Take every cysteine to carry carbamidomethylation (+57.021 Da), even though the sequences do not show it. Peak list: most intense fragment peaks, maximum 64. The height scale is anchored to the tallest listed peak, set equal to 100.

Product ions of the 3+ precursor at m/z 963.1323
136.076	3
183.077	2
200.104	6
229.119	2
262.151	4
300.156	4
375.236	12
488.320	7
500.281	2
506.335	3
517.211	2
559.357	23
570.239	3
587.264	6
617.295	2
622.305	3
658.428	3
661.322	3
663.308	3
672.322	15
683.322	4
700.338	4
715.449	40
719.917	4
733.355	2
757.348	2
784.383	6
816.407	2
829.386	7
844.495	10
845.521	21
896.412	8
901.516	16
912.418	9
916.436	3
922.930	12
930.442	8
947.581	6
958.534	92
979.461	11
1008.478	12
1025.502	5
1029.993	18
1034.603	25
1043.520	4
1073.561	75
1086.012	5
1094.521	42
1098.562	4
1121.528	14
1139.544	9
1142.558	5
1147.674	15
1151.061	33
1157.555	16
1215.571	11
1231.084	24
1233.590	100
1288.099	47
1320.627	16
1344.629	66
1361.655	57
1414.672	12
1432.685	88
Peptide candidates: no reliable match
Neutral mass: 2886.375 Da

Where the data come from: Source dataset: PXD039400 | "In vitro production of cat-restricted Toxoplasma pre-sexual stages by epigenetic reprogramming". The study's record names Homo sapiens and Toxoplasma gondii RH. The protease used was trypsin. Mass spectrometer: Q Exactive HF.